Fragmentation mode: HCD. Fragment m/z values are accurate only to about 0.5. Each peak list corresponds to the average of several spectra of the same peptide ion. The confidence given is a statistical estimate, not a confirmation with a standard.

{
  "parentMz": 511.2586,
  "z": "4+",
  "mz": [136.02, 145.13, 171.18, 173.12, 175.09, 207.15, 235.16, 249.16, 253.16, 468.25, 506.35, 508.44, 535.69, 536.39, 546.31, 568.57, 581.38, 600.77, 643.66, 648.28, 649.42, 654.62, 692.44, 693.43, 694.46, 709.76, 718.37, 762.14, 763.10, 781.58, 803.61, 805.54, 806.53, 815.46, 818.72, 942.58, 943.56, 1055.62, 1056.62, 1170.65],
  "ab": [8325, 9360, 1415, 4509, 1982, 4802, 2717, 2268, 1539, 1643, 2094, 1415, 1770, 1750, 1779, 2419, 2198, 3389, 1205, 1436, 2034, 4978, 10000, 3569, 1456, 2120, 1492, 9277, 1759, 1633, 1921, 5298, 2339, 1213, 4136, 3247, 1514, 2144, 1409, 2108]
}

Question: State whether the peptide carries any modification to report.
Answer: No modification to report.

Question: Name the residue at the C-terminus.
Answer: Arginine, R.

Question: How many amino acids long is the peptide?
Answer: A total of 18 residues.

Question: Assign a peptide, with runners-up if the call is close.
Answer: TAAYISQHDLHIGEMTVR, 0.99

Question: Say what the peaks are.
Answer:
136.02 → immonium Y
145.13 → a2
173.12 → b2
175.09 → y1
506.35 → y4
508.44 → y13^3+
546.31 → y14^3+
600.77 → y15^3+
654.62 → y11^2+
692.44 → y6
693.43 → y6 isotope
718.37 → b7-NH3 or y12^2+
762.14 → y13^2+
805.54 → y7
806.53 → y7 isotope
818.72 → y14^2+
942.58 → y8
943.56 → y8 isotope
1055.62 → y9
1056.62 → y9 isotope
1170.65 → y10